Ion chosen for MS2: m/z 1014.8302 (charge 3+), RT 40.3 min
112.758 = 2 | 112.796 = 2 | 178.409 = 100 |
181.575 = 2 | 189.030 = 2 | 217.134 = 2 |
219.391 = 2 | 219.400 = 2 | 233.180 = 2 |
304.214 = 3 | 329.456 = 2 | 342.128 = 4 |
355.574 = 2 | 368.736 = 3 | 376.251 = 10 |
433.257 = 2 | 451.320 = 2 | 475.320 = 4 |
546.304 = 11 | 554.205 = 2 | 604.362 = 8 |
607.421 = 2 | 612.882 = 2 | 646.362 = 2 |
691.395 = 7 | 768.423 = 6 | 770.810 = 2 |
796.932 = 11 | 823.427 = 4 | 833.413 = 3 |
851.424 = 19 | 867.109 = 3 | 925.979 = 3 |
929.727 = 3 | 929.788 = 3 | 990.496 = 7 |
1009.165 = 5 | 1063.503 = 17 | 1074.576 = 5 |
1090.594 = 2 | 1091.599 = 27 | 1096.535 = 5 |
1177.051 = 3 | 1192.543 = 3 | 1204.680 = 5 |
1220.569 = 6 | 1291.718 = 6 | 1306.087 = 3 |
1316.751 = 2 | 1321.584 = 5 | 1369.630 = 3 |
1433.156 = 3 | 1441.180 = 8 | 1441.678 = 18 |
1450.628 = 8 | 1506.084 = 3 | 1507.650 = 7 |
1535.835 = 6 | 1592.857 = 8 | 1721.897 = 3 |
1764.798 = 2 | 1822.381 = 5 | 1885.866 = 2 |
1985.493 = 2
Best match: (+304.21)-AVESC(+57.02)PDEEEGPFSLPEEERK(+304.21)
Probability correct: 0.99
Modified residues: a TMTpro tag on the N-terminus, carbamidomethylation on C5 and a TMTpro tag on K21
Chemical formula: C118[13C]14H206N28[15N]4O47S
Theoretical neutral mass: 3041.4785 Da
Intensity explained: 53%
Bonds covered: 17 of 20
Protein: Rho guanine nucleotide exchange factor 18 (ARHGEF18, Q6ZSZ5)
Species: Homo sapiens
Observed mass: 3041.469 Da
Order not fixed by the main ion series: P6-D7, P12-F13, P16-E17
Matched peaks: 304.214 y2 2+, 342.128 internal PDE, 368.736 y3 2+, 376.251 b1, 433.257 y4 2+, 451.320 y1, 475.320 b2, 546.304 y6 2+, 604.362 b3, 607.421 y2, 646.362 y8 2+, 691.395 b4, 768.423 y10 2+, 796.932 y11 2+, 823.427 a5, 833.413 b5-H2O, 851.424 b5, 925.979 y13 2+, 990.496 y14 2+, 1009.165 prec-NH3 3+, 1063.503 b7, 1074.576 y6-NH3, 1091.599 y6, 1096.535 y16 2+, 1192.543 b8, 1204.680 y7, 1291.718 y8, 1321.584 b9, 1450.628 b10, 1507.650 b11, 1535.835 y10, 1592.857 y11, 1721.897 y12

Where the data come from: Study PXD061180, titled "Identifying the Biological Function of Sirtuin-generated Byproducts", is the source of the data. The sample originates from Homo sapiens. The sample: strain: HCT116; material: cell lysate; extract: soluble fraction after 48-58 °C heat gradient; multiplexed treatments: water control, O-acetyl-ADP-ribose, ADP-ribose, nicotinamide, NAD, AMP (1 mM each). Digested with trypsin. For these measurements the instrument was Orbitrap Fusion Lumos and fragmentation was done by HCD.